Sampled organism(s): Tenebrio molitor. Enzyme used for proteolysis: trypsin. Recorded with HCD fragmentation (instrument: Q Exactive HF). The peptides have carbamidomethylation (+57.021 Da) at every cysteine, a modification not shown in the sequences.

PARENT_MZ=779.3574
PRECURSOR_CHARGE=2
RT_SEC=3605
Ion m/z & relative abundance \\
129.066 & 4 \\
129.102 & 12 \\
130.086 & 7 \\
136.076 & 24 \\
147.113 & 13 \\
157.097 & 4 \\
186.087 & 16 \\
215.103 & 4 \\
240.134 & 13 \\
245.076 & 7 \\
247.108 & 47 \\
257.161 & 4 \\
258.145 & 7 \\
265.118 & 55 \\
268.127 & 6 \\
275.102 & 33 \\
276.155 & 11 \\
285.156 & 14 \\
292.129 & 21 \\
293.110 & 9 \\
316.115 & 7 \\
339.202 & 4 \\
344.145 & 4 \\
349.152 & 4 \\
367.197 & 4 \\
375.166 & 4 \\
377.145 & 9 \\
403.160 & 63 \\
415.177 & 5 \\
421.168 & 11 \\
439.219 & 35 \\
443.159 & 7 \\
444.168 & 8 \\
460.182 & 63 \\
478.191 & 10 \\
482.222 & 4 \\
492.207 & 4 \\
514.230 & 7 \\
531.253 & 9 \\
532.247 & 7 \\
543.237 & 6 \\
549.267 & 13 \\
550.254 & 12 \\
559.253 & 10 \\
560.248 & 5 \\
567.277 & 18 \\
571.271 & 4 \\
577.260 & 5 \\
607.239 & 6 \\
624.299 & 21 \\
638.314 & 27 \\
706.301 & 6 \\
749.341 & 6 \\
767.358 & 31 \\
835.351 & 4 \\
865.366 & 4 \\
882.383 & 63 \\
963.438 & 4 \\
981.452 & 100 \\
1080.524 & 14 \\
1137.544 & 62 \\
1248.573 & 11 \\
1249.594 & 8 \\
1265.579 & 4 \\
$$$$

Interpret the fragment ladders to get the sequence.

Converting the precursor at m/z 779.3574 (2+) to neutral mass gives 1556.700 Da.

y series, C-terminal residue first, counted from water plus a proton (19.018):
y1 147.113: +128.095 = K
y2 276.155: +129.042 = E
y3 439.219: +163.064 = Y
y4 567.277: +128.058 = Q
y5 638.314: +71.037 = A
y6 767.358: +129.044 = E
y7 882.383: +115.025 = D
y8 981.452: +99.069 = V
y9 1080.524: +99.072 = V
y10 1137.544: +57.020 = G
The last y ion falls 420.16 short of MH+, which corresponds to unidentified residues

From the N-terminus, the b series, with one proton (1.007) as its origin:
b2 293.110: +292.103 = a gap that may be E + Y (this step gives no order)
b3 421.168: +128.058 = Q
b4 478.191: +57.023 = G
b5 577.260: +99.069 = V

Putting the steps together: [292.103]QGVVDEAQYEK. This is not a full sequence.

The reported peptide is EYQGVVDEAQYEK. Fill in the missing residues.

292.103 = EY (calculated 292.106)
Peptide mass: 1556.699 Da (calculated).

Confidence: 99%
Fragment assignments: 129.10 -> y1-18; 130.09 -> y1-17; 136.08 -> imm Y; 147.11 -> y1; 157.10 -> internal-GV; 186.09 -> internal-QG; 215.10 -> internal-VD; 245.08 -> internal-DE; 258.15 -> y2-18; 265.12 -> a2; 275.10 -> b2-18; 276.16 -> y2; 285.16 -> internal-QGV; 292.13 -> internal-YQ; 293.11 -> b2; 316.12 -> internal-DEA; 344.15 -> internal-VDE; 349.15 -> internal-YQG; 403.16 -> b3-18; 421.17 -> b3; 439.22 -> y3; 460.18 -> b4-18; 478.19 -> b4; 482.22 -> y8-18^2; 492.21 -> internal-EAQY; 532.25 -> y9-17^2; 549.27 -> y4-18; 550.25 -> y4-17; 559.25 -> b5-18; 567.28 -> y4; 577.26 -> b5; 624.30 -> y11-18^2; 638.31 -> y5; 749.34 -> y6-18; 767.36 -> y6; 865.37 -> y7-17; 882.38 -> y7; 963.44 -> y8-18; 981.45 -> y8; 1080.52 -> y9; 1137.54 -> y10; 1248.57 -> y11-17